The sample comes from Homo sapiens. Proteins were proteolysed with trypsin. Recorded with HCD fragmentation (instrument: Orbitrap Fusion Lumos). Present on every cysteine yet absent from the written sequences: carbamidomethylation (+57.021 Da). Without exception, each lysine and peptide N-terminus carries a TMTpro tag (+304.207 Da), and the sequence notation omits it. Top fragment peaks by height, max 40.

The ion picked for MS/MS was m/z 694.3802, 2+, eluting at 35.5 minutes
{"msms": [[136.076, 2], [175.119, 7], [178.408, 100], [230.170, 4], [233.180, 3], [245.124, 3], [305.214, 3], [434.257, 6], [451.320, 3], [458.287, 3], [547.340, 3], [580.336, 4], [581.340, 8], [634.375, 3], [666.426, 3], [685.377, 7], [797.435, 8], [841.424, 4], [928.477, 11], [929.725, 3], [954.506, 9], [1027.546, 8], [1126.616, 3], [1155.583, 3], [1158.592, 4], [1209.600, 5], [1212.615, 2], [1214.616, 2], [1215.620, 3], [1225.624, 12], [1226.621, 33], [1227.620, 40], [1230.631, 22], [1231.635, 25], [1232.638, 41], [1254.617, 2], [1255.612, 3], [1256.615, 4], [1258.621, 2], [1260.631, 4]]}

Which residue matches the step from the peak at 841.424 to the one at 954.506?
The gap amounts to 113.082; the matching residue is leucine or isoleucine (L/I) at residue mass 113.084.

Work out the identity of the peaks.
y1 +R 175.12; y7 841.42; y8 +L 954.51; b1 +E 434.26; b2 +L 547.34; b3 +S 634.38; b4 +Y 797.44; b5 +M 928.48; b6 +V 1027.55; b7 +V 1126.62; y2-NH3 245.12; precursor-H2O(2+) 685.38; immonium Y 136.08; tag ion 305.21

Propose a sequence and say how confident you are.
ELSYMVVSR, probability 0.99

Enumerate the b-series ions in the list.
b1, b2, b3, b4, b5, b6 and b7.

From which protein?
CD109 antigen (CD109, Q6YHK3), residues 495 to 503.

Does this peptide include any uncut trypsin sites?
None.

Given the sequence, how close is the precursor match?
Calculated m/z: 694.3824; error: -3.1 ppm.